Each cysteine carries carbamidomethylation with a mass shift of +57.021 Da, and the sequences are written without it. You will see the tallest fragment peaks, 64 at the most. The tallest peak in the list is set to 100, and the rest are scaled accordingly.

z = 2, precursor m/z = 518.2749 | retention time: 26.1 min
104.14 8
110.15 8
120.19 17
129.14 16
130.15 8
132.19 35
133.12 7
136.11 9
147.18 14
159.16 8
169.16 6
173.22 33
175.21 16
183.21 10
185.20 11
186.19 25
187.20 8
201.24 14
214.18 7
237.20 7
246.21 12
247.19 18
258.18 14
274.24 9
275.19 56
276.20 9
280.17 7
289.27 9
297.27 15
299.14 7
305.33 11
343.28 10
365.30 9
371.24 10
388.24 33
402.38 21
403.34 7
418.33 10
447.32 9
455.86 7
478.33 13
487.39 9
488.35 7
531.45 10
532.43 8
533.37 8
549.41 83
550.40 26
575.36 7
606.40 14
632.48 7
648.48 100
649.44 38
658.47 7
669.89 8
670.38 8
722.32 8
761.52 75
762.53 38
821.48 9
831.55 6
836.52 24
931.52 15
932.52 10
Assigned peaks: 175.21 y1 +R | 289.27 y2 +N | 402.38 y3 +L | 549.41 y4 +F | 648.48 y5 +V | 761.52 y6 +L | 275.19 b2 +NC | 388.24 b3 +L | 487.39 b4 +V | 258.18 b2-NH3 | 371.24 b3-NH3 | 247.19 a2 | 606.40 a5 | 120.19 imm(F) | 403.34 y3 M+1 | 550.40 y4 M+1 | 649.44 y5 M+1 | 762.53 y6 M+1
Match: NCLVFLNR (prob. 99%)
Formula: C45H74N14O12S | Calculated mass: 1034.5331 Da | Mass error: +2.0 ppm | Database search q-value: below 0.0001 | Taxon: Nitrosopumilus maritimus | Order not fixed by the main ion series: N1-C2

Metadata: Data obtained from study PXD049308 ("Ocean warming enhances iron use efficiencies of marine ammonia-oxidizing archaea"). The sample material stems from Nitrosopumilus maritimus SCM1. Mid-exponential cells; proteins extracted by modified bead-beating method, trypsin digested; LC-MS/MS on Dionex nanoLC coupled to Thermo Orbitrap Fusion. The sample: strain: SCM1; material: whole cells; medium: trace metal clean medium with 1 mM ammonia. The digest was prepared with trypsin. MS used: Orbitrap Fusion. Fragment m/z values are accurate only to about 0.5.